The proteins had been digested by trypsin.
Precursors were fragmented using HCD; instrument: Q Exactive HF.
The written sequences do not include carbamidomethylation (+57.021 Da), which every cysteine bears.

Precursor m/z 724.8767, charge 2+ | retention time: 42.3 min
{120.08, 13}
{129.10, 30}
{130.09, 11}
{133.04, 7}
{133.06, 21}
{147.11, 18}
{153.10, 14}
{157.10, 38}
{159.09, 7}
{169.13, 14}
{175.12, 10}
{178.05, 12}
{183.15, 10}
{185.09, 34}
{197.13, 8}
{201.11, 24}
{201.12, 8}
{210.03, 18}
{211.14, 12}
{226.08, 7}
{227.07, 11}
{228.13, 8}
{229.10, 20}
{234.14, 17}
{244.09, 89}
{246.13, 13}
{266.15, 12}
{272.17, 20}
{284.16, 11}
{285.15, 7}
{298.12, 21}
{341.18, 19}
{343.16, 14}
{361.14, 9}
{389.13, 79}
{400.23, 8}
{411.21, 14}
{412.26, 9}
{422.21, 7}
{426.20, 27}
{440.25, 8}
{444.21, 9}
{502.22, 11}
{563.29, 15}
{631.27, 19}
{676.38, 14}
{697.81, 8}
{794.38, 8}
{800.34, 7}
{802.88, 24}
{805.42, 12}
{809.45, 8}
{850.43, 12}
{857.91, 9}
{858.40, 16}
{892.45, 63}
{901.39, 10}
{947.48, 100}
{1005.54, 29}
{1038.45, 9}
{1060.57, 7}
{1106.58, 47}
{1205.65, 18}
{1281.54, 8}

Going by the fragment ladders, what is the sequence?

The 2+ precursor at m/z 724.8767 corresponds to a neutral mass of 1447.739 Da.

y series, C-terminal residue first, counted from water plus a proton (19.018):
y1 175.12: +156.10 = R
y2 272.17: +97.05 = P
y3 400.23: +128.06 = Q
y4 563.29: +163.06 = Y
y5 676.38: +113.09 = L/I
y6 805.42: +129.04 = E
y7 892.45: +87.03 = S
y8 1005.54: +113.09 = L/I
y9 1106.58: +101.04 = T
y10 1205.65: +99.07 = V
MH+ exceeds the last y ion by 243.10, corresponding to a gap (could be D + Q, or E + N, or G + W, in either order)

Starting from a proton (1.007), the b series reads from the N-terminus:
b2 244.09: +243.08 = a gap (could be D + Q, or E + N, or G + W, in either order)
b3 343.16: +99.07 = V
b4 444.21: +101.05 = T

These steps get as far as {243.08}VTLSELYQPR, leaving the gaps open. L = Leu or Ile.

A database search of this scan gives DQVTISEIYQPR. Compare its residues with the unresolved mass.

Gap 243.08 -> DQ (243.086)
Peptide mass: 1447.731 Da (calculated).

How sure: 0.99
Ions assigned:
244.09: b2
892.45: y7
1106.58: y9
1005.54: y8
426.20: b4-18
272.17: y2
1205.65: y10
563.29: y4
676.38: y5
343.16: b3
805.42: y6
227.07: b2-17
175.12: y1
444.21: b4
400.23: y3
226.08: b2-18
Apparently also in the isolation window: SPVGVQPILNEHTFCAGMSK, charge 3, m/z 724.69; its peaks: y1 147.11, b2 185.09, y2 234.14, b3 284.16, b4 341.18, y4 422.21, b5 440.25, y7 800.34, y8 901.39, y9 1038.45, y11 1281.54